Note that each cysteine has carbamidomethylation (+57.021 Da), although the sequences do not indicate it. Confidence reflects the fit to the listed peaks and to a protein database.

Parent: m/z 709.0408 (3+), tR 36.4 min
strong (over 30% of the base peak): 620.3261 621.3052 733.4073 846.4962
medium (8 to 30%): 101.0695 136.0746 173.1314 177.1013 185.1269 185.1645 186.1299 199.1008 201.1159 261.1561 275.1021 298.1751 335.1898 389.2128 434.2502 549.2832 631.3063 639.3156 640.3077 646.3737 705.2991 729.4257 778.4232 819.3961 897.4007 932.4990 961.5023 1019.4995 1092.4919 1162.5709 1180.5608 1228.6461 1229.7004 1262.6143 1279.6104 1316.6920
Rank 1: IFQYSPELDSVLLADVTSK, probability 99%
Elemental formula: C97H153N21O32 | Neutral mass: 2124.101 Da | Order not shown by the fragments: I1-F2, Y4-S5, P6-S10, T17-K19
Fragment annotation: 101.0695 = imm. Q, 136.0746 = imm. Y, 185.1269 = internal-LA, 261.1561 = b(2), 335.1898 = y(3), 389.2128 = b(3), 434.2502 = y(4), 549.2832 = y(5), 620.3261 = y(6), 621.3052 = b(5)-H2O, 639.3156 = b(5), 733.4073 = y(7), 778.4232 = y(15)-H2O^2, 846.4962 = y(8), 1180.5608 = b(10), 1262.6143 = b(11)-NH3, 1279.6104 = b(11)

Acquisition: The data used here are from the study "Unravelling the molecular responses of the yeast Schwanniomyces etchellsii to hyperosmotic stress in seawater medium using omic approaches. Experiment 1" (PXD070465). Conditions of this sample: organism: Schwanniomyces etchellsii; strain: CECT 11406; material: yeast cells. Protein digestion was performed with trypsin. Measurements were performed with TripleTOF 6600+ as the instrument.